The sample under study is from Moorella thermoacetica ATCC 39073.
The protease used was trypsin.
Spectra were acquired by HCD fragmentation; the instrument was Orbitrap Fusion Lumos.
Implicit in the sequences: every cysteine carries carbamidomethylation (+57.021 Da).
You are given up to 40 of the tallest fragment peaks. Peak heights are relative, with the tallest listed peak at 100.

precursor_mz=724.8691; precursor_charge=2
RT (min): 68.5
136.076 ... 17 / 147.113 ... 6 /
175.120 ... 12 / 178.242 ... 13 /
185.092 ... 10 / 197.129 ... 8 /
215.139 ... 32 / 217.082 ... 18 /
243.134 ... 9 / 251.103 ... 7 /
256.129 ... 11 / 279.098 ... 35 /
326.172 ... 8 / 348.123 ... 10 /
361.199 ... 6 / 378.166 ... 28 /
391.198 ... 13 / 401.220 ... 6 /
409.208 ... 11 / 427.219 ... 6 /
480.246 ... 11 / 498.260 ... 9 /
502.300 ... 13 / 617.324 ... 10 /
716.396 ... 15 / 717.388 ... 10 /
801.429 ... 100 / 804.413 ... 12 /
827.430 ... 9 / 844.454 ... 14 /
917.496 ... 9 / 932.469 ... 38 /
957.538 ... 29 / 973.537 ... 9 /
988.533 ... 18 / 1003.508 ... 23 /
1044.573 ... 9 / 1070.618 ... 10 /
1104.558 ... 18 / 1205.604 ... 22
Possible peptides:
#1 SEMIALSGEGDLVK (0.90)
#2 EITTAMPAVEMVR isolated at M+1 (0.05)
More than one sequence is compatible with the scan.
Modified residues: none; Calculated monoisotopic mass: 1447.7228 Da; Intensity explained: 13%
Explained peaks, taking the likeliest candidate: y1 at 147.113, b2 at 217.082, b3 at 348.123, y7 at 717.388, y8 at 804.413, y9 at 917.496, y10 at 988.533
Apparently also in the isolation window: YDVILQVDGQAVK [z=2] - b2 at 279.098, b3 at 378.166, y5 at 502.300, y6 at 617.324, y7 at 716.396, y8 at 844.454, y9 at 957.538, b9 at 1003.508, y10 at 1070.618